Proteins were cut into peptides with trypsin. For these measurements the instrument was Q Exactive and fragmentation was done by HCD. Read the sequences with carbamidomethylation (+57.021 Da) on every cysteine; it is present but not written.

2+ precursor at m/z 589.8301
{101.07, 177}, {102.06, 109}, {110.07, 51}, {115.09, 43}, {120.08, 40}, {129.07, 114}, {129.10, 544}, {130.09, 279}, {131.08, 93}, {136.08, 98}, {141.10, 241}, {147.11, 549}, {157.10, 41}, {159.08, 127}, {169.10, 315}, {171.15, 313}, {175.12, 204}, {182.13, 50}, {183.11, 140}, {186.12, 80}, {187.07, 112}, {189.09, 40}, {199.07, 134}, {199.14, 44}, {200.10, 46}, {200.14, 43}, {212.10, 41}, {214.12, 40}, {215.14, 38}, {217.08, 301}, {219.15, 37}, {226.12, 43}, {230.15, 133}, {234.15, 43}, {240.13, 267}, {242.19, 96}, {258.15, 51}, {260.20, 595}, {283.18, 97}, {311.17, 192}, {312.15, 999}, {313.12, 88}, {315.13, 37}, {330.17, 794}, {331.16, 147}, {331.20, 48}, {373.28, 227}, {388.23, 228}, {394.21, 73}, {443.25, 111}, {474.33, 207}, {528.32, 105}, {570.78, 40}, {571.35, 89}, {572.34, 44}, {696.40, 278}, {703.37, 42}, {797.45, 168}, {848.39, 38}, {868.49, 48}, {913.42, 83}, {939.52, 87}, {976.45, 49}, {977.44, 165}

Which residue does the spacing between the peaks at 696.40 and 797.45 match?
The two peaks differ by 101.05; this matches threonine (T), residue mass 101.05.

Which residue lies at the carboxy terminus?
K, that is, lysine.

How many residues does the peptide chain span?
A total of 13 residues.

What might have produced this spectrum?
#1 APAAATPAGPVQK: 99%

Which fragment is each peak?
101.07 immonium Q | 129.10 y1-H2O | 130.09 y1-NH3 | 141.10 a2 | 147.11 y1 | 169.10 b2 | 214.12 internal AAA | 226.12 internal PAG | 240.13 b3 | 258.15 y2-NH3 | 283.18 a4 | 311.17 b4 | 528.32 y5 | 696.40 y7 | 797.45 y8 | 868.49 y9 | 939.52 y10

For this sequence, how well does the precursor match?
Computed m/z 589.8300, giving +0.1 ppm error.

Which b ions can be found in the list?
b2, b3 and b4.

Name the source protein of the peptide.
Uncharacterized protein (D9Q98_002929, A0A9D4Z075), residues 128 to 140.